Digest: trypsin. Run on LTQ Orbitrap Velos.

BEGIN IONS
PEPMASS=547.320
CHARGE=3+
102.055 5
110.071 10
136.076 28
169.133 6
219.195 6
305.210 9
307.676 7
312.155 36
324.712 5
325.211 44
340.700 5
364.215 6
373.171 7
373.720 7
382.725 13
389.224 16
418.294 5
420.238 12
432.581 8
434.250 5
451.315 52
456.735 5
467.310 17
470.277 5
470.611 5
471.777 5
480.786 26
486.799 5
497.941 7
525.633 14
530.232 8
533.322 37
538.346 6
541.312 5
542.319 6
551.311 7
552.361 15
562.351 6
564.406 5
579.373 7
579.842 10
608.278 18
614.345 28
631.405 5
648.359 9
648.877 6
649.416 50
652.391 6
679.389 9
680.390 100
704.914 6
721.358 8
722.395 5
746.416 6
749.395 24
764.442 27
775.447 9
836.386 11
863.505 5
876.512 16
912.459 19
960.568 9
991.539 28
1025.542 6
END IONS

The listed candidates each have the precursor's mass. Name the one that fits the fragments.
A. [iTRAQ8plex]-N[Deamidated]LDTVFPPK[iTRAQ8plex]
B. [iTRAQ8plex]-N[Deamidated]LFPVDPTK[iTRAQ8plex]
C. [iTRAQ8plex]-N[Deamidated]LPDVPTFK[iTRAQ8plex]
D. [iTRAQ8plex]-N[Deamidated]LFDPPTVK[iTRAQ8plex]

B: [iTRAQ8plex]-N[Deamidated]LFPVDPTK[iTRAQ8plex]. For the b and y ions, the match counts are 5 for A, 14 for B, 3 for C and 6 for D.

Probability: 0.99
Fragment assignments:
451.32 y(1)
552.36 y(2)
649.42 y(3)
325.21 y(3)^2+
764.44 y(4)
382.73 y(4)^2+
863.51 y(5)
960.57 y(6)
480.79 y(6)^2+
420.24 b(1)
533.32 b(2)
680.39 b(3)
876.51 b(5)
991.54 b(6)
631.41 y(3)-18
373.72 y(4)-18^2+
471.78 y(6)-18^2+
652.39 a(3)
541.31 p-18^3+
312.16 internal PVD
305.21 whole tag